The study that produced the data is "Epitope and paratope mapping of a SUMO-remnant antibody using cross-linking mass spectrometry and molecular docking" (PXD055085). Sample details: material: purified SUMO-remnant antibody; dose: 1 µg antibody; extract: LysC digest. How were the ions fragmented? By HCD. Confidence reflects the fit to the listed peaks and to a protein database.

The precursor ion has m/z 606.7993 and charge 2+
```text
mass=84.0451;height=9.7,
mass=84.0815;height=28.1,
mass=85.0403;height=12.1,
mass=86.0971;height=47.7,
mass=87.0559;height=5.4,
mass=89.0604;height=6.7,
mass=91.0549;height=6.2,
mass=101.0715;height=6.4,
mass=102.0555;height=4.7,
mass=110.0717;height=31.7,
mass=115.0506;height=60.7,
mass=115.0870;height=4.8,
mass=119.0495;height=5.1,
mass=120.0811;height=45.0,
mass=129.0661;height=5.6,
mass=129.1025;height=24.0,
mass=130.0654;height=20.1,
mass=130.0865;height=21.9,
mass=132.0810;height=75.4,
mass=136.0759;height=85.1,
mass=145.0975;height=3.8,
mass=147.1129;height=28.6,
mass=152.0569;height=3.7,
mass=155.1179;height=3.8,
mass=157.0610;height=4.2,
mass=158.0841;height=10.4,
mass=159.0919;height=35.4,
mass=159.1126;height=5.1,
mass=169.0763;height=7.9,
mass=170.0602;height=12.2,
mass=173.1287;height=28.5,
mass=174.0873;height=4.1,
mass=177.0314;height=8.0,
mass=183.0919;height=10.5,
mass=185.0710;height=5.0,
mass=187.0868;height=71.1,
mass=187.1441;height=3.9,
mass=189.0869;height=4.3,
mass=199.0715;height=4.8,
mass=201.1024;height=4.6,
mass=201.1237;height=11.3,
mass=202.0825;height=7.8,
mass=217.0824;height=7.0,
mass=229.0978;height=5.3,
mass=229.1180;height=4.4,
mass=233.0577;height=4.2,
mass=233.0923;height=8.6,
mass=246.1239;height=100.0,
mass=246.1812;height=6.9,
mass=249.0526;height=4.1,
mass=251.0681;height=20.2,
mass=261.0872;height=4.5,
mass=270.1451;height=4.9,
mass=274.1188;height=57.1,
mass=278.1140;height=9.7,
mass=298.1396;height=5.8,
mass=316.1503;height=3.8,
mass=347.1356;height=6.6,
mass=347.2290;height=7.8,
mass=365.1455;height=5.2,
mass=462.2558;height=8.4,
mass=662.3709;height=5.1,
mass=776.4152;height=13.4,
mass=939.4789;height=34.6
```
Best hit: SWYNSIDTVK
Estimated probability: 99%
PTMs: none
Chemical formula: C55H81N13O18
Theoretical neutral mass: 1211.5823 Da
Error: +1.5 ppm
Bond coverage: 7 of 9
Observed mass: 1211.584 Da
Termini: one end was not made by the enzyme
Marked peaks:
84.0815,imm K-NH3
86.0971,imm L/I
87.0559,imm N
129.1025,y1-H2O
130.0865,y1-NH3
136.0759,imm Y
147.1129,y1
159.0919,imm W
173.1287,internal-SI-CO
174.0873,internal-NS-CO
189.0869,internal-DT-CO
199.0715,internal-DT-H2O
201.1237,internal-SI
202.0825,internal-NS
217.0824,internal-DT
229.1180,internal-ID
246.1239,a2
246.1812,y2
274.1188,b2
278.1140,internal-YN
298.1396,internal-SID-H2O
316.1503,internal-SID
347.1356,internal-YNS-H2O
347.2290,y3
365.1455,internal-YNS
462.2558,y4
662.3709,y6
776.4152,y7
939.4789,y8